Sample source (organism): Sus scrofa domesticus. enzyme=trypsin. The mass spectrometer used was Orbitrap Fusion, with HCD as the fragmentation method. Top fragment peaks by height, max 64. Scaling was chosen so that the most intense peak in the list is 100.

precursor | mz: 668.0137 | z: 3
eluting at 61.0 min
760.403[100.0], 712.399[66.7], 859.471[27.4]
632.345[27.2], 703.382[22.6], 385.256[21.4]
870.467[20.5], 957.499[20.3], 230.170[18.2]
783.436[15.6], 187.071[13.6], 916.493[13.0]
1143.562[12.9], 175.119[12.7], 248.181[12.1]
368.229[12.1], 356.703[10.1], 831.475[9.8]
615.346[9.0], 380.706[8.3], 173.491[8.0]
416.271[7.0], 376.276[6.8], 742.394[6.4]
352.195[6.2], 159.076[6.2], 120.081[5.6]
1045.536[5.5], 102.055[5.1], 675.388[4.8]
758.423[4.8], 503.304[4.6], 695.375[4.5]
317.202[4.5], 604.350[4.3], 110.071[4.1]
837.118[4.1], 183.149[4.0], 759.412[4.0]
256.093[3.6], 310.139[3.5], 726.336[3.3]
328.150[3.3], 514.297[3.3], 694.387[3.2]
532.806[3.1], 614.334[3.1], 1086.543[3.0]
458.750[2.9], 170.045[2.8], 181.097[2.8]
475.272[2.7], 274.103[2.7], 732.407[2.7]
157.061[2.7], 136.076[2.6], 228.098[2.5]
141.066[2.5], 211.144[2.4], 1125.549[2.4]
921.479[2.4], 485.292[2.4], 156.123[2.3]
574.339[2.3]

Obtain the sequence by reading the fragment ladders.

A neutral mass of 2001.019 Da follows from the precursor at m/z 668.0137 with charge 3+.

Reading the y ions from the C-terminus, with water plus a proton (19.018) as the start:
y1 175.119: +156.101 = R
y3 385.256: +210.137 = a gap that could be L/I + P
y4 514.297: +129.041 = E
y5 615.346: +101.049 = T
y6 712.399: +97.053 = P
y7 783.436: +71.037 = A
y8 870.467: +87.031 = S
y9 957.499: +87.032 = S
y10 1086.543: +129.044 = E
y11 1143.562: +57.019 = G
Step from the last y ion to MH+: 858.46 = a gap, left open

Start at 1.007 (a proton) and follow the b series from the N-terminus:
b1 317.202: +316.195 = S with the terminal +229.16
b2 416.271: +99.069 = V
b3 503.304: +87.033 = S
b4 632.345: +129.041 = E
b5 703.382: +71.037 = A
b6 760.403: +57.021 = G
b7 859.471: +99.068 = V
b8 916.493: +57.022 = G
b9 1045.536: +129.043 = E

Result: [TMT6plex]-SVSEAGVGESSAPTE(210.137 Da)R, incomplete where a mass is shown.

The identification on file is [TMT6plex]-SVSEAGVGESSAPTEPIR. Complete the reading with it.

210.137 = PI (calculated 210.137)
Peptide mass: 2001.022 Da (calculated).

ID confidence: confident, 99%
Peak identities: Imm-E = 102.055 | int. SA-H2O = 141.066 | int. SA = 159.076 | y1+ = 175.119 | int. PI-CO = 183.149 | int. GE = 187.071 | int. PI = 211.144 | whole tag = 230.170 | int. GES-H2O = 256.093 | int. GES = 274.103 | int. PTE-H2O = 310.139 | b1+ = 317.202 | int. PTE = 328.150 | y6++ = 356.703 | y3-NH3+ = 368.229 | y3+ = 385.256 | b2+ = 416.271 | b3-H2O+ = 485.292 | b3+ = 503.304 | y4+ = 514.297 | a4+ = 604.350 | b4-H2O+ = 614.334 | y5+ = 615.346 | b4+ = 632.345 | a5+ = 675.388 | y6-H2O+ = 694.387 | y6-NH3+ = 695.375 | b5+ = 703.382 | y6+ = 712.399 | a6+ = 732.407 | b6-H2O+ = 742.394 | b6+ = 760.403 | y7+ = 783.436 | a7+ = 831.475 | b7+ = 859.471 | y8+ = 870.467 | b8+ = 916.493 | y9+ = 957.499 | b9+ = 1045.536 | y10+ = 1086.543 | y11-H2O+ = 1125.549 | y11+ = 1143.562